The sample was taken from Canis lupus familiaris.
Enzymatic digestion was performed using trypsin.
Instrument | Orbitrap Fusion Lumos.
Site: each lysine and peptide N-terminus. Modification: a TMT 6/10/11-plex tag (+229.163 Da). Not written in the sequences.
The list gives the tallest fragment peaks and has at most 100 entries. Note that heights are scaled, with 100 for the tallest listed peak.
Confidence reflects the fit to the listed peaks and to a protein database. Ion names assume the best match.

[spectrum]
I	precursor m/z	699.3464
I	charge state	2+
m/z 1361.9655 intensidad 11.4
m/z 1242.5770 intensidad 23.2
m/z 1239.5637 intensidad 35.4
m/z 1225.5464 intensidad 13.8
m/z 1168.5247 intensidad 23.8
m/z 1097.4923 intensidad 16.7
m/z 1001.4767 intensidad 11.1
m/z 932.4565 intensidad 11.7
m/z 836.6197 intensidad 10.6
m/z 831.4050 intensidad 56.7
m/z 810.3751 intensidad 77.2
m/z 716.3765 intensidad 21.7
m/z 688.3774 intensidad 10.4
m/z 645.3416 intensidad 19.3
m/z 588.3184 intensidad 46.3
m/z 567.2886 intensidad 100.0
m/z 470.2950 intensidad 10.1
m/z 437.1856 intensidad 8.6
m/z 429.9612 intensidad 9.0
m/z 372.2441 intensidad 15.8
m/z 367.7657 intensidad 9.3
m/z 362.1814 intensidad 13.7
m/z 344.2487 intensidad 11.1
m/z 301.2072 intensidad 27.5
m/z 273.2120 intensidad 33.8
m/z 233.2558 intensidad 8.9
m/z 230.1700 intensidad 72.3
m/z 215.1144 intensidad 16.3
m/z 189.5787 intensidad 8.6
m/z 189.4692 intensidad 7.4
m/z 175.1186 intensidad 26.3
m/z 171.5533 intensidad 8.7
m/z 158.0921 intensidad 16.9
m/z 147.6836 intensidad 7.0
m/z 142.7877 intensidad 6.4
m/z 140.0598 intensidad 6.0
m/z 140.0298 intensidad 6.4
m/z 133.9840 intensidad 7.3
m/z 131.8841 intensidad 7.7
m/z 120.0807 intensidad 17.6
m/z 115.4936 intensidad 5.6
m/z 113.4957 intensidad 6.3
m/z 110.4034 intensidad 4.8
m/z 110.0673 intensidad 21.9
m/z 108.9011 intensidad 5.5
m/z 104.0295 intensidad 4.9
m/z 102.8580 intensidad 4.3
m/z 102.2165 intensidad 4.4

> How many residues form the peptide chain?
It has 12 residues.

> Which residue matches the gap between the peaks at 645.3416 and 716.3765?
gap=71.0349; residue=alanine (A); residue mass=71.0371

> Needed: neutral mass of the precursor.
Neutral mass = 2 × (m/z − 1.00728) = 1396.678 Da.

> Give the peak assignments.
175.1186 y(1), 567.2886 y(5), 810.3751 y(8), 1097.4923 y(11), 301.2072 b(1), 372.2441 b(2), 588.3184 b(4), 645.3416 b(5), 716.3765 b(6), 831.4050 b(7), 932.4565 b(8), 158.0921 y(1)-NH3, 215.1144 y(2)-NH3, 362.1814 y(3)-NH3, 1001.4767 b(9)-H2O, 273.2120 a(1), 344.2487 a(2), 120.0807 imm F, 230.1700 whole tag

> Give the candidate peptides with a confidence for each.
AATDGADTSFGR (confidence 99%)

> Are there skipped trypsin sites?
None were missed.

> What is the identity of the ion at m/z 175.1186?
m/z 175.1186 is y(1): the last residue (R), charge 1+.

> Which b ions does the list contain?
b1, b2, b4, b5, b6, b7 and b8.

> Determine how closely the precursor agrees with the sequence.
Compared with the calculated m/z (699.3466), the error amounts to -0.2 ppm.